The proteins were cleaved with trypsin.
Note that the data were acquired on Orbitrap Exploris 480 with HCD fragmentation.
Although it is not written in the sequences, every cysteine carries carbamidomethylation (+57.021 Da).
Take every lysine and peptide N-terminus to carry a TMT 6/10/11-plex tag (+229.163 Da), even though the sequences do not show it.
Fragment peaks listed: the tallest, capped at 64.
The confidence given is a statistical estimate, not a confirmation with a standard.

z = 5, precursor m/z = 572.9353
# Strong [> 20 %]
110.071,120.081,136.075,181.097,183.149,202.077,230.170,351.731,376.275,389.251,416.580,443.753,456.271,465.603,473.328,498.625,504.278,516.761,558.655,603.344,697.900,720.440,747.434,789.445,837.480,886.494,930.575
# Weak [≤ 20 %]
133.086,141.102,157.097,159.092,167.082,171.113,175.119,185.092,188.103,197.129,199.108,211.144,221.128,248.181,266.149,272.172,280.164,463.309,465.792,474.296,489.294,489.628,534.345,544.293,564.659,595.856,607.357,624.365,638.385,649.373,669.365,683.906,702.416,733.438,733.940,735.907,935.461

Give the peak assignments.
y1 +R 175.119 | y3 +IT 389.251 | y4 +D 504.278 | y5 +V 603.344 | y6 +V 702.416 | y7 +S 789.445 | y8 +P 886.494 | y8²⁺ 443.753 | b2²⁺ +KN[Deamidated] 351.731 | b6²⁺ 595.856 | b7²⁺ +G 624.365 | b7³⁺ 416.580 | b8²⁺ +F 697.900 | b8³⁺ 465.603 | b9²⁺ +V 747.434 | b9³⁺ 498.625 | b11³⁺ +PT 564.659 | b11-H2O²⁺ 837.480 | int(PS-CO) 157.097 | int(PS-H2O) 167.082 | int(PT-CO) 171.113 | int(PT-H2O) 181.097 | int(PS) 185.092 | int(VP) 197.129 | int(PT) 199.108 | immonium H 110.071 | immonium F 120.081 | whole tag 230.170

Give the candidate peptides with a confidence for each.
KN[Deamidated]HITHGFVPTVLAPSVVDITR
Estimated probability: 0.98

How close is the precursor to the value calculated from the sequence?
theoretical_mz=572.9348; error=+0.9 ppm.

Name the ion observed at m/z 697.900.
Ion: b8²⁺. m/z: 697.900. Corresponds to the first 8 residues (KNHITHGF), charge 2+.